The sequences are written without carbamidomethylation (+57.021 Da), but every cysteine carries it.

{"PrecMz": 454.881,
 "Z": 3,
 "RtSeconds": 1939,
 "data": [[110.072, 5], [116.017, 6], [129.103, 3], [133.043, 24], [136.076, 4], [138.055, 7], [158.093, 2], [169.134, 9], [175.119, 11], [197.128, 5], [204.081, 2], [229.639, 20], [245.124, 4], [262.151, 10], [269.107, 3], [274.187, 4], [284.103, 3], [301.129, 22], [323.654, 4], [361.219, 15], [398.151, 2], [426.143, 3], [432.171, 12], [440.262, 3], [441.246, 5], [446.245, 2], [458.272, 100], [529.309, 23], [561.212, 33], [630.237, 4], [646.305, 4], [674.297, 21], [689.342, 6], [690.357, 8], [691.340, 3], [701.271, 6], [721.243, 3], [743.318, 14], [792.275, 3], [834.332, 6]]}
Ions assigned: 175.119 = y1, 262.151 = y2, 361.219 = y3, 458.272 = y4, 229.639 = y4(2+), 529.309 = y5, 689.342 = y6, 301.129 = b2, 432.171 = b3, 561.212 = b4, 674.297 = b5, 834.332 = b6, 158.093 = y1-NH3, 245.124 = y2-NH3, 440.262 = y4-H2O, 441.246 = y4-NH3, 646.305 = a5, 169.134 = internal-PV-CO, 197.128 = internal-PV, 269.107 = internal-HM, 398.151 = internal-HME, 110.072 = imm H, 133.043 = imm C(cam), 136.076 = imm Y
ID: YHMEICAPVSR, firm, 99%
Chemical formula: C58H91N17O17S2 | Calculated mass: 1361.6220 Da | Bond coverage: 9 of 10 | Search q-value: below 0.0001 | Protein's organism: Sordaria macrospora

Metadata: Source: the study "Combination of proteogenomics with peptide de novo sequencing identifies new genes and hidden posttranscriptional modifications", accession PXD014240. Derived from Sordaria macrospora. Sample details: strain: R19027 (wild type); genotype: wild type; genome: PRJNA391581; material: mycelium; time: 7 days; medium: BMM liquid medium; method: trypsin digestion, pH 8. Digested with trypsin.